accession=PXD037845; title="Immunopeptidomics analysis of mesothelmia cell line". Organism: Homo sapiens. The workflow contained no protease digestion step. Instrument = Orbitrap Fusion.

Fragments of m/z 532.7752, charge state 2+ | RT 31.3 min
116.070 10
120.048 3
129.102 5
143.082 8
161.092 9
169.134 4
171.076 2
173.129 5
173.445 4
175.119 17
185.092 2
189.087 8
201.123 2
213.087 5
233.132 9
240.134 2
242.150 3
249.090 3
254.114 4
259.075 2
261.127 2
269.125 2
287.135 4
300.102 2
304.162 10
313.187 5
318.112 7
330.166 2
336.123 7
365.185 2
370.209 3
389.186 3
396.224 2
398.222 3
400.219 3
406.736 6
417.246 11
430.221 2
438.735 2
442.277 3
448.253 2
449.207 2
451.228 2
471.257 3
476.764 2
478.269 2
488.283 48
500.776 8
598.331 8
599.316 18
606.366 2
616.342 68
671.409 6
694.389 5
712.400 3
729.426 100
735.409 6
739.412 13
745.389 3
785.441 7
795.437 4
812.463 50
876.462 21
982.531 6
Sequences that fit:
  STM[Oxidation]LQAIER [confident]
Mods: oxidation on M3
Elemental formula: C43H77N13O16S
Precursor error: +2.5 ppm
Bond coverage: 7 of 8
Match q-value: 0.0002
From protein: Coatomer subunit gamma-1 (COPG1, Q9Y678)
Location: 134-142
Fragment ions: a2 at 161.092; b2-H2O at 171.076; y1 at 175.119; b2 at 189.087; int. M[Oxidation]L-CO at 233.132; int. LQ at 242.150; int. TM[Oxidation] at 249.090; int. M[Oxidation]L at 261.127; y2-NH3 at 287.135; y2 at 304.162; int. LQA at 313.187; b3-H2O at 318.112; b3 at 336.123; int. M[Oxidation]LQ at 389.186; y3-NH3 at 400.219; y7-CH4SO^2 at 406.736; y3 at 417.246; y7-NH3^2 at 430.221; y7^2 at 438.735; b4 at 449.207; y4-NH3 at 471.257; y4 at 488.283; precursor-CH4SO^2 at 500.776; y5-H2O at 598.331; y5-NH3 at 599.316; y5 at 616.342; y6-NH3 at 712.400; y6 at 729.426; y7-CH4SO at 812.463; y7 at 876.462